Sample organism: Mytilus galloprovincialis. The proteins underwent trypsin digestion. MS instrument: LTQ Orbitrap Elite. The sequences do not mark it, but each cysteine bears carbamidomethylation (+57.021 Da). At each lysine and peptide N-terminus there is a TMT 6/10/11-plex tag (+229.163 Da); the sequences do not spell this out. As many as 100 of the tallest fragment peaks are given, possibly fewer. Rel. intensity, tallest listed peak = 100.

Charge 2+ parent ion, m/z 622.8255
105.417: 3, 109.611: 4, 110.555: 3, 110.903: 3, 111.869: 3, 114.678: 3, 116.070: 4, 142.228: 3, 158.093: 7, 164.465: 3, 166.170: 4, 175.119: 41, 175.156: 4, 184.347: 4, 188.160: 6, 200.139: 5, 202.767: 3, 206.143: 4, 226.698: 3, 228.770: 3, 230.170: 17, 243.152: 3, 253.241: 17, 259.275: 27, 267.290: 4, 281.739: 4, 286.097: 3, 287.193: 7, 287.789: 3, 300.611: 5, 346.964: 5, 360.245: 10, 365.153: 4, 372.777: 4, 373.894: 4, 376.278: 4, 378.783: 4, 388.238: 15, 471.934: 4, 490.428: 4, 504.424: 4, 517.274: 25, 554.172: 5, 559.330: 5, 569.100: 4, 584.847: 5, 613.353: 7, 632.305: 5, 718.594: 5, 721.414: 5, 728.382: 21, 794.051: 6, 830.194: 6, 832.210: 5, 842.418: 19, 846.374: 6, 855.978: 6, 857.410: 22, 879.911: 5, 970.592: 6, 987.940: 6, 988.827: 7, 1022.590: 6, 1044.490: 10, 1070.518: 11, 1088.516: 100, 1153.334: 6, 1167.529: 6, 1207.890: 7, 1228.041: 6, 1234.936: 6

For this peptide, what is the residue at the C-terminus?
Arginine, symbol R.

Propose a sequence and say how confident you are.
GTPQDNIDR
Assignment confidence: 0.99

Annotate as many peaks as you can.
175.119: y1 +R, 517.274: y4 +NID, 632.305: y5 +D, 857.410: y7 +PQ, 287.193: b1 +G, 388.238: b2 +T, 613.353: b4 +PQ, 728.382: b5 +D, 842.418: b6 +N, 1070.518: b8 +ID, 158.093: y1-NH3, 360.245: a2, 230.170: whole tag

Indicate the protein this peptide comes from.
Phospholipase A2 (MGAL_10B049017, A0A8B6FZU3), residues 67 to 75 (shared; other genes: 2).

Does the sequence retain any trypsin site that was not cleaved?
No site was missed.